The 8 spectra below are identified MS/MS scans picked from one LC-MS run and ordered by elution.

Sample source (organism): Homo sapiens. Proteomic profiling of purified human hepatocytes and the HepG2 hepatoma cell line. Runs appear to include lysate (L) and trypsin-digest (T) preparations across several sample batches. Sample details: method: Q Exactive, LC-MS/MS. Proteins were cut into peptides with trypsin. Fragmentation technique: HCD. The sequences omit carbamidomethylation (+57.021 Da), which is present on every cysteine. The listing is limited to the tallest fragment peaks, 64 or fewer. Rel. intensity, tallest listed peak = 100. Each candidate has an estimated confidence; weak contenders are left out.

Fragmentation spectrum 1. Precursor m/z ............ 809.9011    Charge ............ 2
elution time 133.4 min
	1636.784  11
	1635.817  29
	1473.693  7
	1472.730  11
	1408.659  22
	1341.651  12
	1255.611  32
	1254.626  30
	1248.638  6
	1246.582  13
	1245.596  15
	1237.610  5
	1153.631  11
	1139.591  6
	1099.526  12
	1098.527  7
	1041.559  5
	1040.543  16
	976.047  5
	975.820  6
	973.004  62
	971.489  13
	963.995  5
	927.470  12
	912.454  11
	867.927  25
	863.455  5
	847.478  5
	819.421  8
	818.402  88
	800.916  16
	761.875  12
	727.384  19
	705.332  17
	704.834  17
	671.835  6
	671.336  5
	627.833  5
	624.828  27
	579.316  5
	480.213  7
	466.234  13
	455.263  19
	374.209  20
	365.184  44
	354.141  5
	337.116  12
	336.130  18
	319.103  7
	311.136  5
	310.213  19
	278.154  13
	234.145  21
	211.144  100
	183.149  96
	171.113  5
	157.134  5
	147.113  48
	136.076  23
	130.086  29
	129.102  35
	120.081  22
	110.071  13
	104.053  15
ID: PLYFADRLYDSMK (almost certain)
Interpreted peaks:
	1636.784  11 n/a
	1635.817  29 n/a
	1473.693  7 n/a
	1472.730  11 n/a
	1408.659  22 y11
	1341.651  12 b11
	1255.611  32 n/a
	1254.626  30 b10
	1248.638  6 n/a
	1246.582  13 n/a
	1245.596  15 y10
	1237.610  5 n/a
	1153.631  11 n/a
	1139.591  6 b9
	1099.526  12 n/a
	1098.527  7 y9
	1041.559  5 n/a
	1040.543  16 n/a
	976.047  5 n/a
	975.820  6 n/a
	973.004  62 n/a
	971.489  13 n/a
	963.995  5 n/a
	927.470  12 n/a
	912.454  11 n/a
	867.927  25 n/a
	863.455  5 n/a
	847.478  5 n/a
	819.421  8 n/a
	818.402  88 n/a
	800.916  16 n/a
	761.875  12 n/a
	727.384  19 n/a
	705.332  17 y11²⁺ iso1
	704.834  17 y11²⁺
	671.835  6 n/a
	671.336  5 n/a
	627.833  5 n/a
	624.828  27 n/a
	579.316  5 n/a
	480.213  7 y4
	466.234  13 n/a
	455.263  19 n/a
	374.209  20 b3
	365.184  44 y3
	354.141  5 n/a
	337.116  12 n/a
	336.130  18 n/a
	319.103  7 n/a
	311.136  5 n/a
	310.213  19 n/a
	278.154  13 y2
	234.145  21 n/a
	211.144  100 b2
	183.149  96 a2
	171.113  5 n/a
	157.134  5 n/a
	147.113  48 y1
	136.076  23 immonium Y
	130.086  29 y1-NH3
	129.102  35 y1-H2O
	120.081  22 immonium F
	110.071  13 n/a
	104.053  15 immonium M

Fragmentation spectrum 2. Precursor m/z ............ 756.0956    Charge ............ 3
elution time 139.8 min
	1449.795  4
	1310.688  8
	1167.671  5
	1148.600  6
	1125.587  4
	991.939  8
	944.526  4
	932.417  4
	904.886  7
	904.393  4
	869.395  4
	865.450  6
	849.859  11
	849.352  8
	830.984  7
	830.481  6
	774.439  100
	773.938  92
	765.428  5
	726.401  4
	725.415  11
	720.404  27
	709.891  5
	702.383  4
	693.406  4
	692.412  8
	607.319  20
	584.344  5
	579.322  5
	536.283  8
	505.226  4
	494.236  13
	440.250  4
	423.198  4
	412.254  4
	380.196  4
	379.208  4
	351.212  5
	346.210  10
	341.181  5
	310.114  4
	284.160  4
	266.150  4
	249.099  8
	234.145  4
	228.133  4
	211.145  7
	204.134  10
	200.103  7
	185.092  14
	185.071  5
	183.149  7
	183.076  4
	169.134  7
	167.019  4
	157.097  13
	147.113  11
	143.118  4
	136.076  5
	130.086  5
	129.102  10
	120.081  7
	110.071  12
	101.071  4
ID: ALGHDLLPPGGAPAGLRVLDAAGK (highly likely)
Interpreted peaks:
	1449.795  4 n/a
	1310.688  8 n/a
	1167.671  5 y12
	1148.600  6 n/a
	1125.587  4 n/a
	991.939  8 n/a
	944.526  4 y20²⁺
	932.417  4 n/a
	904.886  7 n/a
	904.393  4 n/a
	869.395  4 n/a
	865.450  6 n/a
	849.859  11 n/a
	849.352  8 n/a
	830.984  7 y18²⁺ iso1
	830.481  6 y18²⁺
	774.439  100 y17²⁺ iso1
	773.938  92 y17²⁺
	765.428  5 y17-NH3²⁺
	726.401  4 n/a
	725.415  11 y16²⁺
	720.404  27 b7
	709.891  5 n/a
	702.383  4 n/a
	693.406  4 n/a
	692.412  8 a7
	607.319  20 b6
	584.344  5 y12²⁺
	579.322  5 a6
	536.283  8 n/a
	505.226  4 n/a
	494.236  13 b5
	440.250  4 n/a
	423.198  4 int LGHD
	412.254  4 n/a
	380.196  4 n/a
	379.208  4 b4
	351.212  5 a4
	346.210  10 y4
	341.181  5 n/a
	310.114  4 int GHD
	284.160  4 n/a
	266.150  4 n/a
	249.099  8 n/a
	234.145  4 n/a
	228.133  4 n/a
	211.145  7 n/a
	204.134  10 y2
	200.103  7 int AAG
	185.092  14 n/a
	185.071  5 n/a
	183.149  7 n/a
	183.076  4 n/a
	169.134  7 n/a
	167.019  4 n/a
	157.097  13 n/a
	147.113  11 y1
	143.118  4 n/a
	136.076  5 n/a
	130.086  5 y1-NH3
	129.102  10 y1-H2O
	120.081  7 n/a
	110.071  12 immonium H
	101.071  4 n/a

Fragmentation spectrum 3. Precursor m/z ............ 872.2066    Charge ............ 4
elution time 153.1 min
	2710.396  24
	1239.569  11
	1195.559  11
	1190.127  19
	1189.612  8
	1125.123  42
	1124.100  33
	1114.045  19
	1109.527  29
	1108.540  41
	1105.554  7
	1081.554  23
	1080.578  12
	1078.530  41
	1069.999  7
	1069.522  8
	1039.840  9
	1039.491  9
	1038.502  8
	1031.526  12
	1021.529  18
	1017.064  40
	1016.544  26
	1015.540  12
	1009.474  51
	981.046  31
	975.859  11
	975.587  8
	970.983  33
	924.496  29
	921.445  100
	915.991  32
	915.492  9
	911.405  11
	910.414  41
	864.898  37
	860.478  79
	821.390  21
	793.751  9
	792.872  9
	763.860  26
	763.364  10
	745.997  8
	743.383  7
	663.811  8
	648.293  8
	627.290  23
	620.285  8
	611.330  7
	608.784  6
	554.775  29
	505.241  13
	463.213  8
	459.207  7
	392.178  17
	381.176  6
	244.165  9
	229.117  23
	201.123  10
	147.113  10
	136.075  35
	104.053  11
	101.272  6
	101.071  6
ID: (+42.01)-MERPAPGEVVMSQAIQPAHATARGELSAGQLLK (highly likely)
Interpreted peaks:
	2710.396  24 n/a
	1239.569  11 b11
	1195.559  11 n/a
	1190.127  19 n/a
	1189.612  8 y23²⁺
	1125.123  42 n/a
	1124.100  33 y22²⁺
	1114.045  19 b21-NH3²⁺
	1109.527  29 n/a
	1108.540  41 b10
	1105.554  7 n/a
	1081.554  23 n/a
	1080.578  12 y21²⁺
	1078.530  41 n/a
	1069.999  7 n/a
	1069.522  8 n/a
	1039.840  9 n/a
	1039.491  9 n/a
	1038.502  8 b30³⁺
	1031.526  12 n/a
	1021.529  18 n/a
	1017.064  40 n/a
	1016.544  26 n/a
	1015.540  12 n/a
	1009.474  51 b9
	981.046  31 y19²⁺
	975.859  11 n/a
	975.587  8 n/a
	970.983  33 n/a
	924.496  29 y18²⁺
	921.445  100 n/a
	915.991  32 y18-NH3²⁺
	915.492  9 y18-H2O²⁺
	911.405  11 n/a
	910.414  41 b8
	864.898  37 n/a
	860.478  79 y17²⁺
	821.390  21 n/a
	793.751  9 n/a
	792.872  9 n/a
	763.860  26 n/a
	763.364  10 b14²⁺
	745.997  8 n/a
	743.383  7 n/a
	663.811  8 b12²⁺
	648.293  8 n/a
	627.290  23 b5
	620.285  8 b11²⁺
	611.330  7 n/a
	608.784  6 n/a
	554.775  29 b10²⁺
	505.241  13 b9²⁺
	463.213  8 n/a
	459.207  7 b3
	392.178  17 n/a
	381.176  6 n/a
	244.165  9 n/a
	229.117  23 int EV
	201.123  10 int LS
	147.113  10 y1
	136.075  35 n/a
	104.053  11 immonium M
	101.272  6 n/a
	101.071  6 immonium Q

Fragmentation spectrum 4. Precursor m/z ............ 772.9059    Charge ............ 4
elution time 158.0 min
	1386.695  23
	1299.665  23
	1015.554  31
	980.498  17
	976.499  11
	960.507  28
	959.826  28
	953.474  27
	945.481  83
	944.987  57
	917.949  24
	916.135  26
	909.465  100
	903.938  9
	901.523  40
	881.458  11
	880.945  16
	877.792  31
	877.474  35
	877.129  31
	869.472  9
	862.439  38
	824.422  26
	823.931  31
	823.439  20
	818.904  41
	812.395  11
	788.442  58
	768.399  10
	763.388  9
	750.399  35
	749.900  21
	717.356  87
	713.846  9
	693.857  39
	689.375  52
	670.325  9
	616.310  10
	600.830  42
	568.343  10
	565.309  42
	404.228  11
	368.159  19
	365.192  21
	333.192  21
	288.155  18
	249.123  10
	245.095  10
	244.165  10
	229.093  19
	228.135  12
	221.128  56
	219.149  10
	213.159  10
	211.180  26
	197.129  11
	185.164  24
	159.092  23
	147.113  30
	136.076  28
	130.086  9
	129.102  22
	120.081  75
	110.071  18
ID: VAGHPNIVINNAAGNFISPTERLSPN(+0.98)AWK (almost certain)
Interpreted peaks:
	1386.695  23 y12
	1299.665  23 y11
	1015.554  31 b10
	980.498  17 y18²⁺
	976.499  11 n/a
	960.507  28 n/a
	959.826  28 n/a
	953.474  27 n/a
	945.481  83 y17²⁺ iso1
	944.987  57 y17²⁺
	917.949  24 n/a
	916.135  26 n/a
	909.465  100 y16²⁺
	903.938  9 n/a
	901.523  40 b9
	881.458  11 n/a
	880.945  16 y15²⁺
	877.792  31 n/a
	877.474  35 n/a
	877.129  31 n/a
	869.472  9 n/a
	862.439  38 n/a
	824.422  26 n/a
	823.931  31 y14²⁺
	823.439  20 n/a
	818.904  41 n/a
	812.395  11 n/a
	788.442  58 b8
	768.399  10 precursor-H2O⁴⁺
	763.388  9 n/a
	750.399  35 y13²⁺
	749.900  21 n/a
	717.356  87 n/a
	713.846  9 n/a
	693.857  39 y12²⁺
	689.375  52 b7
	670.325  9 n/a
	616.310  10 y5
	600.830  42 b12²⁺
	568.343  10 n/a
	565.309  42 b11²⁺
	404.228  11 y3
	368.159  19 n/a
	365.192  21 b4
	333.192  21 y2
	288.155  18 n/a
	249.123  10 n/a
	245.095  10 n/a
	244.165  10 n/a
	229.093  19 int NN
	228.135  12 b3
	221.128  56 n/a
	219.149  10 n/a
	213.159  10 int IV
	211.180  26 n/a
	197.129  11 n/a
	185.164  24 int IV-CO
	159.092  23 immonium W
	147.113  30 y1
	136.076  28 n/a
	130.086  9 y1-NH3
	129.102  22 y1-H2O
	120.081  75 immonium F
	110.071  18 immonium H

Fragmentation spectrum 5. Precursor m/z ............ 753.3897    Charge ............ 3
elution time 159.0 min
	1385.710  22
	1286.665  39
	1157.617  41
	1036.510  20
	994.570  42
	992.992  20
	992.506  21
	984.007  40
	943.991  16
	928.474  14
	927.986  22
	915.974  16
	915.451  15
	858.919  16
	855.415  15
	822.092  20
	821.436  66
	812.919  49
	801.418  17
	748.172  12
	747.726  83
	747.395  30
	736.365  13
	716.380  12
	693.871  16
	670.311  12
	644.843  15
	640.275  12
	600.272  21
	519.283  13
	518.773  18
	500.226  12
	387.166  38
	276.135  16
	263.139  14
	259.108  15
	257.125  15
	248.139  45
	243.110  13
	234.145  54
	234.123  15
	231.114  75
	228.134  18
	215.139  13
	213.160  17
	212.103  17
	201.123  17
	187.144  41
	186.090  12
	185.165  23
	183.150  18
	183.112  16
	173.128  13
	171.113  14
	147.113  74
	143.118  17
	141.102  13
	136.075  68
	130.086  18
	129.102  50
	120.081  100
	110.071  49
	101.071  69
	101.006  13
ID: QFQNVQQVEYSSIRGFLSK (highly likely)
Interpreted peaks:
	1385.710  22 n/a
	1286.665  39 y11
	1157.617  41 y10
	1036.510  20 n/a
	994.570  42 y9
	992.992  20 n/a
	992.506  21 n/a
	984.007  40 n/a
	943.991  16 n/a
	928.474  14 n/a
	927.986  22 y16²⁺
	915.974  16 n/a
	915.451  15 n/a
	858.919  16 n/a
	855.415  15 b7-H2O
	822.092  20 n/a
	821.436  66 y14²⁺
	812.919  49 y14-NH3²⁺
	801.418  17 n/a
	748.172  12 n/a
	747.726  83 precursor-NH3³⁺
	747.395  30 precursor-H2O³⁺
	736.365  13 n/a
	716.380  12 n/a
	693.871  16 n/a
	670.311  12 n/a
	644.843  15 n/a
	640.275  12 n/a
	600.272  21 b5-NH3
	519.283  13 n/a
	518.773  18 n/a
	500.226  12 b4-H2O
	387.166  38 b3-NH3
	276.135  16 b2
	263.139  14 n/a
	259.108  15 b2-NH3
	257.125  15 int QQ
	248.139  45 a2
	243.110  13 int QN
	234.145  54 y2
	234.123  15 n/a
	231.114  75 n/a
	228.134  18 int VQ
	215.139  13 n/a
	213.160  17 n/a
	212.103  17 n/a
	201.123  17 int SI
	187.144  41 n/a
	186.090  12 n/a
	185.165  23 n/a
	183.150  18 n/a
	183.112  16 int SI-H2O
	173.128  13 int SI-CO
	171.113  14 n/a
	147.113  74 y1
	143.118  17 n/a
	141.102  13 n/a
	136.075  68 immonium Y
	130.086  18 y1-NH3
	129.102  50 y1-H2O
	120.081  100 immonium F
	110.071  49 n/a
	101.071  69 a1
	101.006  13 n/a

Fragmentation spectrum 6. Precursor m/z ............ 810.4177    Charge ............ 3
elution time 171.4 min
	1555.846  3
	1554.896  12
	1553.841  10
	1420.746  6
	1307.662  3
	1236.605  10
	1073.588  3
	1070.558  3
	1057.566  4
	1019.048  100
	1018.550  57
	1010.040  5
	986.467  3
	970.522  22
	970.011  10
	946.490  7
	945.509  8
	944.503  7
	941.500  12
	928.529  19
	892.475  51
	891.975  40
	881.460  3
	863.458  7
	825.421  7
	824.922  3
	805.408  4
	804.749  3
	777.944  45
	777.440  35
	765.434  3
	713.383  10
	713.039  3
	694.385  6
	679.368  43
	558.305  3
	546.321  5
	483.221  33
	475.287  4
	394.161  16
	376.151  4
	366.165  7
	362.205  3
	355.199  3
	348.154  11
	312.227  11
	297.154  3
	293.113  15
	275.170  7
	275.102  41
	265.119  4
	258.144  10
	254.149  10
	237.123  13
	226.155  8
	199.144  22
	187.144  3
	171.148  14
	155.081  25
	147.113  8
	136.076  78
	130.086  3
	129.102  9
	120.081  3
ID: (+42.01)-SYTPGVGGDPAQLAQRISSNIQK (highly likely)
Interpreted peaks:
	1555.846  3 n/a
	1554.896  12 n/a
	1553.841  10 n/a
	1420.746  6 n/a
	1307.662  3 n/a
	1236.605  10 n/a
	1073.588  3 y9
	1070.558  3 n/a
	1057.566  4 n/a
	1019.048  100 y20²⁺ iso1
	1018.550  57 y20²⁺
	1010.040  5 y20-NH3²⁺
	986.467  3 n/a
	970.522  22 n/a
	970.011  10 y19²⁺
	946.490  7 n/a
	945.509  8 n/a
	944.503  7 n/a
	941.500  12 y18²⁺
	928.529  19 y8-NH3
	892.475  51 y17²⁺ iso1
	891.975  40 y17²⁺
	881.460  3 n/a
	863.458  7 y16²⁺
	825.421  7 n/a
	824.922  3 n/a
	805.408  4 n/a
	804.749  3 precursor-NH3³⁺
	777.944  45 y14²⁺ iso1
	777.440  35 y14²⁺
	765.434  3 n/a
	713.383  10 n/a
	713.039  3 n/a
	694.385  6 n/a
	679.368  43 y20³⁺
	558.305  3 n/a
	546.321  5 n/a
	483.221  33 int PGVGGD
	475.287  4 n/a
	394.161  16 b3
	376.151  4 b3-H2O
	366.165  7 a3
	362.205  3 n/a
	355.199  3 int TPGV
	348.154  11 n/a
	312.227  11 n/a
	297.154  3 int PAQ
	293.113  15 b2
	275.170  7 y2
	275.102  41 b2-H2O
	265.119  4 a2
	258.144  10 y2-NH3
	254.149  10 int PGV
	237.123  13 n/a
	226.155  8 n/a
	199.144  22 n/a
	187.144  3 n/a
	171.148  14 n/a
	155.081  25 int PG
	147.113  8 y1
	136.076  78 immonium Y
	130.086  3 y1-NH3
	129.102  9 y1-H2O
	120.081  3 n/a

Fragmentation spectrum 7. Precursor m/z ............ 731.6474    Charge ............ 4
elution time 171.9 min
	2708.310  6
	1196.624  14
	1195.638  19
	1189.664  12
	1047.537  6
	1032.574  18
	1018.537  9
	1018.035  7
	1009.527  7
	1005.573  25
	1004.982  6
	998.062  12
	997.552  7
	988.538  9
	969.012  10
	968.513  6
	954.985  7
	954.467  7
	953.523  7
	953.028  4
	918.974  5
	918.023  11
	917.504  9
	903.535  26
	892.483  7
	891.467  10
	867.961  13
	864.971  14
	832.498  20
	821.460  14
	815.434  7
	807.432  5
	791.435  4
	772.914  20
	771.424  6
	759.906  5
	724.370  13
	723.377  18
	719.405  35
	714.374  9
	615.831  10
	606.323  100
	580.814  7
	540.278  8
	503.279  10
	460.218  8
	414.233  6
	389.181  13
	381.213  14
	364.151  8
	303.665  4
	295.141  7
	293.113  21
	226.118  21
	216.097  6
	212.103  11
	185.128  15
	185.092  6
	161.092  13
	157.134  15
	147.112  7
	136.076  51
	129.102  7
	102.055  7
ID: LAPNPRLAATPSPGASQVYEALLPQYAK (highly likely)
Interpreted peaks:
	2708.310  6 n/a
	1196.624  14 n/a
	1195.638  19 y10
	1189.664  12 b12
	1047.537  6 n/a
	1032.574  18 y9
	1018.537  9 n/a
	1018.035  7 n/a
	1009.527  7 n/a
	1005.573  25 b10
	1004.982  6 n/a
	998.062  12 n/a
	997.552  7 n/a
	988.538  9 n/a
	969.012  10 n/a
	968.513  6 n/a
	954.985  7 n/a
	954.467  7 n/a
	953.523  7 n/a
	953.028  4 n/a
	918.974  5 n/a
	918.023  11 n/a
	917.504  9 n/a
	903.535  26 y8
	892.483  7 n/a
	891.467  10 n/a
	867.961  13 y16²⁺
	864.971  14 b18²⁺
	832.498  20 y7
	821.460  14 n/a
	815.434  7 b17²⁺
	807.432  5 n/a
	791.435  4 n/a
	772.914  20 n/a
	771.424  6 n/a
	759.906  5 n/a
	724.370  13 n/a
	723.377  18 n/a
	719.405  35 y6
	714.374  9 n/a
	615.831  10 n/a
	606.323  100 y5
	580.814  7 n/a
	540.278  8 int PGASQV
	503.279  10 n/a
	460.218  8 int PQYA
	414.233  6 n/a
	389.181  13 int PQY
	381.213  14 y3
	364.151  8 int YEA
	303.665  4 y5²⁺
	295.141  7 n/a
	293.113  21 int YE
	226.118  21 int PQ
	216.097  6 int SQ
	212.103  11 int PN
	185.128  15 b2
	185.092  6 int PS
	161.092  13 n/a
	157.134  15 a2
	147.112  7 y1
	136.076  51 immonium Y
	129.102  7 y1-H2O
	102.055  7 immonium E

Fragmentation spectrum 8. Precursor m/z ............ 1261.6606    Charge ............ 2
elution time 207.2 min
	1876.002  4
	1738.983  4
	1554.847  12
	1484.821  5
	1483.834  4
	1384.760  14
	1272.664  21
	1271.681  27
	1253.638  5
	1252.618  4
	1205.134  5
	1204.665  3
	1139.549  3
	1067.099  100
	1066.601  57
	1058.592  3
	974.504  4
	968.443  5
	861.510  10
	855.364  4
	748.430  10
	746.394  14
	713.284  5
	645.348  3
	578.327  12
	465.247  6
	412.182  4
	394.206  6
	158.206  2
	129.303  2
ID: N(+0.98)SGMPPGAAAIAVLPVTLDTPMNRK (highly likely)
Interpreted peaks:
	1876.002  4 n/a
	1738.983  4 y16
	1554.847  12 y14
	1484.821  5 n/a
	1483.834  4 y13
	1384.760  14 y12
	1272.664  21 n/a
	1271.681  27 y11
	1253.638  5 n/a
	1252.618  4 n/a
	1205.134  5 n/a
	1204.665  3 n/a
	1139.549  3 n/a
	1067.099  100 y21²⁺ iso1
	1066.601  57 y21²⁺
	1058.592  3 n/a
	974.504  4 y8
	968.443  5 b11
	861.510  10 n/a
	855.364  4 b10
	748.430  10 n/a
	746.394  14 y6
	713.284  5 b8
	645.348  3 y5
	578.327  12 n/a
	465.247  6 int PPGAAA
	412.182  4 n/a
	394.206  6 int PPGAA
	158.206  2 n/a
	129.303  2 n/a